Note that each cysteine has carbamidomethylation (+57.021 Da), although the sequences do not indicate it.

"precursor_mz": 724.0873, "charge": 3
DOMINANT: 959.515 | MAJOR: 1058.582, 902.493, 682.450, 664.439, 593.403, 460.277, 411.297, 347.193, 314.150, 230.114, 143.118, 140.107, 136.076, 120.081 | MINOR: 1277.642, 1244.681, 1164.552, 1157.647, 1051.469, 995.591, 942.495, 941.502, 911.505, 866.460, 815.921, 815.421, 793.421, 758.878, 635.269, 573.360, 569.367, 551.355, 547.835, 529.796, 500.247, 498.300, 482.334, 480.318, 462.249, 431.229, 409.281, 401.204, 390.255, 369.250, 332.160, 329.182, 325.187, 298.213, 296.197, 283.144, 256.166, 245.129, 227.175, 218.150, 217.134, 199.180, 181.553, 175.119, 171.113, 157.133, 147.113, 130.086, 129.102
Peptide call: LLK[Propionyl]ASIPFSVVGSNQLIEAK
Match probability: 90%
Mods: propionylation on K3 | Formula: C100H168N24O29 | Monoisotopic mass: 2169.2409 Da | Precursor mass error: -0.4 ppm | Share of listed intensity explained: 67% | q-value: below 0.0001 | Source protein: Septin-2 (SEPTIN2, Q15019) | Protein positions: 230-249 | Taxon: Homo sapiens | Neutral mass: 2169.240 Da
Labelled peaks:
959.515: y9
1058.582: y10
314.150: int PFS-H2O
664.439: b6-H2O
682.450: b6
347.193: y3
411.297: b3
902.493: y8
120.081: immonium F
460.277: y4
482.334: b4
995.591: b9-H2O
498.300: b9-H2O++
218.150: y2
551.355: b5-H2O
569.367: b5
329.182: y3-H2O
147.113: y1
332.160: int PFS
390.255: b7++
199.180: a2
129.102: y1-H2O
256.166: int K[Propionyl]A
573.360: y5
942.495: y9-NH3
227.175: b2
1157.647: y11
369.250: int LK[Propionyl]A
217.134: int PF-CO
298.213: int LK[Propionyl]
941.502: y9-H2O
1244.681: y12
245.129: int PF
529.796: y10++
547.835: b10-H2O++
130.086: y1-NH3
431.229: int PFSV

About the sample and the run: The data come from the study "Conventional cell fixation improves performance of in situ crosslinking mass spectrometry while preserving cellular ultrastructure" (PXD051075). Organisms in this study: Escherichia coli and Homo sapiens. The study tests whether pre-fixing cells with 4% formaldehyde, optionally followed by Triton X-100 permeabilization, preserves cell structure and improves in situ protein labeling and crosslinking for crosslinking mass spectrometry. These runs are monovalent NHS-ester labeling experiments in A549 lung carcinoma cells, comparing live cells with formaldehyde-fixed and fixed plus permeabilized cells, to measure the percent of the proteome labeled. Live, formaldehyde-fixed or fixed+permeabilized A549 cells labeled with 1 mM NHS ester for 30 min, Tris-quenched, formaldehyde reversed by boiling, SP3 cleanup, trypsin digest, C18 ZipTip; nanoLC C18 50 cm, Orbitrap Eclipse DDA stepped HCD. Conditions of this sample: strain: A549; material: cells; treatment: 4% formaldehyde fixation; dose: 1 mM labeling reagent; time: 30 min labeling; medium: Ham's F-12K with 10% FBS. Proteolysis: trypsin. Setup: Orbitrap Eclipse, HCD.